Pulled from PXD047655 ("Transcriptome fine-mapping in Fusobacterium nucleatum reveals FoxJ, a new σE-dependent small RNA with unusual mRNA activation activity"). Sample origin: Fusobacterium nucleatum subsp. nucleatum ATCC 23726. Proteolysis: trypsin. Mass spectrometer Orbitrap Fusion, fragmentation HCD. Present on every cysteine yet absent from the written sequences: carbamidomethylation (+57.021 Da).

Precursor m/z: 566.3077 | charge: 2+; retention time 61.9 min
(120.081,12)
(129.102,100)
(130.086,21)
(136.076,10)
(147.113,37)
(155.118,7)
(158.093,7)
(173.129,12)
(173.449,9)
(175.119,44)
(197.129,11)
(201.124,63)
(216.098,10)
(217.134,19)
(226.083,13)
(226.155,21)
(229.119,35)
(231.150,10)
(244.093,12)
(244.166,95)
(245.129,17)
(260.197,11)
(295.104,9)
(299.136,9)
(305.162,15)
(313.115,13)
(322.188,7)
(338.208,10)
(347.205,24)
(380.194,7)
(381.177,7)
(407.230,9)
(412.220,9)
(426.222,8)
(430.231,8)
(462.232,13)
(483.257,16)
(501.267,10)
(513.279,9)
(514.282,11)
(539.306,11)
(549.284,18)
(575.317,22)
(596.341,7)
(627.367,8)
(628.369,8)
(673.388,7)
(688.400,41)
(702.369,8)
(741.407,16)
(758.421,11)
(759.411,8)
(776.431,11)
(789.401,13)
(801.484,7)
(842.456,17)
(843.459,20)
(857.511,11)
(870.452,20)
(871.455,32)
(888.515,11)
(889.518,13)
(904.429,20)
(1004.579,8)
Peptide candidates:
- ENSILIN(+0.98)TAR	0.99
Mods: deamidation on N7
Chemical formula: C47H82N14O18
Monoisotopic mass: 1130.5932 Da
Protein's organism: Fusobacterium nucleatum
Residues whose order the peaks leave open: E1-N2, T8-A9
Annotated peaks:
175.119 → y1
688.400 → y6
347.205 → y3
575.317 → y5
313.115 → b3-H2O
226.083 → b2-H2O
462.232 → y4
244.093 → b2
888.515 → y8
216.098 → a2
801.484 → y7
158.093 → y1-NH3